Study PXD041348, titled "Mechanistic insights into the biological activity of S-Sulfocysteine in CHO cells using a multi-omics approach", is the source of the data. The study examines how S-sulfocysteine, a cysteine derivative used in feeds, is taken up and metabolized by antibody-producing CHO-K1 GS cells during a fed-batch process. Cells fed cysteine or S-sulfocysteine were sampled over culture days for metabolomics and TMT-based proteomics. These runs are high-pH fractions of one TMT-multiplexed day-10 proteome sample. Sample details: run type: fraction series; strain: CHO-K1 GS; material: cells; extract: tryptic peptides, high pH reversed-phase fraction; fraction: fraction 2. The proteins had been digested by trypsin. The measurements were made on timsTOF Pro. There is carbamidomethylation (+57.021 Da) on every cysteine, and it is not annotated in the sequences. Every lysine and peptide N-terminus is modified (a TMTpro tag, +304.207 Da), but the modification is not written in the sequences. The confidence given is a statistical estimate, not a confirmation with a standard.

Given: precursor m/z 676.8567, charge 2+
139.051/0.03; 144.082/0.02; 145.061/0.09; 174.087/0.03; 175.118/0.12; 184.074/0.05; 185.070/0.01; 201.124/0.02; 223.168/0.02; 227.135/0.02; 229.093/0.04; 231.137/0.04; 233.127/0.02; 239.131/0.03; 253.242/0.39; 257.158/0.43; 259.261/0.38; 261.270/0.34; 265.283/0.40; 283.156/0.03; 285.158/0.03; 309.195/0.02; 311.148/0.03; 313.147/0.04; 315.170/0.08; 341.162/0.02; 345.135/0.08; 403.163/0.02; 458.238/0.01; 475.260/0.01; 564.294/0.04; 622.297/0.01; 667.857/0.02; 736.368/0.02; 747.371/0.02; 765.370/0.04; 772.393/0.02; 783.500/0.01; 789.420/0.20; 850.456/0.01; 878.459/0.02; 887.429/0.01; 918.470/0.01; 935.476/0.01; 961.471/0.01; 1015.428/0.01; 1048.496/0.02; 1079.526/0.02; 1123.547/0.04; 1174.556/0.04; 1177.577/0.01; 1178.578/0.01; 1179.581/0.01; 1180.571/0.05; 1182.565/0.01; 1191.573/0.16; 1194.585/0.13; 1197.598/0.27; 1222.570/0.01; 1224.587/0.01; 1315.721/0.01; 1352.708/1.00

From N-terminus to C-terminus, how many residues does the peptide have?
Its length is 12 residues.

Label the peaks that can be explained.
175.118 is y1; 257.158 is y2-17; 458.238 is y5-17; 475.260 is y5; 564.294 is b3; 667.857 is prec-18^2; 747.371 is b6-18; 765.370 is b6; 772.393 is y9-17; 789.420 is y9; 850.456 is a7; 878.459 is b7; 887.429 is y10-17; 935.476 is b8; 961.471 is y11; 1079.526 is b10; 1178.578 is b11; 1179.581 is b11 M+1; 1352.708 is prec

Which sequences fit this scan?
SGDGGSLGSGVR [99%]